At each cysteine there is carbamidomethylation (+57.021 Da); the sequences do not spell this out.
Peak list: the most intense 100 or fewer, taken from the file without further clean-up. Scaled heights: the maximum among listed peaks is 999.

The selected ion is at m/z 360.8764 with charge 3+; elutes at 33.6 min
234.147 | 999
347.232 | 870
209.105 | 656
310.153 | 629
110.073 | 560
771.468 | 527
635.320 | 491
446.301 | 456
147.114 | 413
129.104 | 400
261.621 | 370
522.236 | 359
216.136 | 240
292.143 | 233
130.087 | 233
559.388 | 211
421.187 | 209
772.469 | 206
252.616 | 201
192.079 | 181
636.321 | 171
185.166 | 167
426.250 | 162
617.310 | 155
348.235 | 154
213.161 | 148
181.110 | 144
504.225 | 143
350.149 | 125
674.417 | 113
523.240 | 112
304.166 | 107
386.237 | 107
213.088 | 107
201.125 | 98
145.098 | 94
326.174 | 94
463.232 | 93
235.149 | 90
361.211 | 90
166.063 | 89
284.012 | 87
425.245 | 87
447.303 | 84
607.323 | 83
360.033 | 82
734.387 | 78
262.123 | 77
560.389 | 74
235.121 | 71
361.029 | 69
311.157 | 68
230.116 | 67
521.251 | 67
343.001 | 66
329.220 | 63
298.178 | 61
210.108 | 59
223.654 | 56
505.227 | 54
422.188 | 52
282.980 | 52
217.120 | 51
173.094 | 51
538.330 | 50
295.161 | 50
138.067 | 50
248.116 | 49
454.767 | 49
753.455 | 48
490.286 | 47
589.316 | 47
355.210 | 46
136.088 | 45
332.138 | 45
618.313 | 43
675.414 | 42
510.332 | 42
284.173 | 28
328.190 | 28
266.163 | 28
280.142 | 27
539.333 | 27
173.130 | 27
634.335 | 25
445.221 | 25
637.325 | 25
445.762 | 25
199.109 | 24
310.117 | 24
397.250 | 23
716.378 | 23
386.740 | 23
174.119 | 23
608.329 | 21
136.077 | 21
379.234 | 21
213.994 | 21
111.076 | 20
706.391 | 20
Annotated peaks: y(1) 147.114; y(2) 234.147; y(3) 347.232; y(3)^2+ 174.119; y(4) 446.301; y(4)^2+ 223.654; y(5) 559.388; y(6) 674.417; y(7) 771.468; y(7)^2+ 386.237; y(8)^2+ 454.767; y(9)^2+ 490.286; b(2) 173.094; b(3) 310.153; b(5) 522.236; b(5)^2+ 261.621; b(6) 635.320; b(7) 734.387; y(1)-H2O 129.104; y(1)-NH3 130.087; y(2)-H2O 216.136; y(2)-NH3 217.120; y(3)-H2O 329.220; y(7)-H2O 753.455; y(8)-H2O^2+ 445.762; b(3)-H2O 292.143; b(5)-H2O 504.225; b(5)-H2O^2+ 252.616; b(6)-H2O 617.310; b(7)-H2O 716.378; a(2) 145.098; a(6) 607.323; a(7) 706.391; internal LS-CO 173.130; internal AH-CO 181.110; internal LV-CO 185.166; internal LS 201.125; internal AH 209.105; internal PN(deam) 213.088; internal LV 213.161; internal HP 235.121; internal PN(deam)L 326.174; internal N(deam)LV 328.190; internal HPN(deam) 350.149; internal AHPN(deam) 421.187; internal PN(deam)LV 425.245; internal HPN(deam)L 463.232; internal PN(deam)LVL 538.330; imm. H 110.073; imm. H isotope 111.076; internal AH isotope 210.108; y(2) isotope 235.149; b(5)^2+ isotope 262.123; b(3) isotope 311.157; y(3) isotope 348.235; y(7)^2+ isotope 386.740; internal AHPN(deam) isotope 422.188; y(4) isotope 447.303; b(5)-H2O isotope 505.227; b(5) isotope 523.240; internal PN(deam)LVL isotope 539.333; y(5) isotope 560.389; a(6) isotope 608.329; b(6)-H2O isotope 618.313; b(6) isotope 636.321; b(6) 2nd isotope 637.325; y(6) isotope 675.414; y(7) isotope 772.469
Proposed sequence: TAHPN(deam)LVLSK
Certainty: high, 99%
Also possible: none
PTMs: deamidation on N5 | Calculated monoisotopic mass: 1079.5975 Da | Share of listed intensity explained: 87% | Protein: E3 ubiquitin-protein ligase TRIM69 (TRIM69, Q86WT6) | Taxon: Homo sapiens | Observed mass: 1079.607 Da

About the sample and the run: In terms of species, the sample is from Homo sapiens. Enzyme used for proteolysis: trypsin. MS2 fragmentation method: HCD.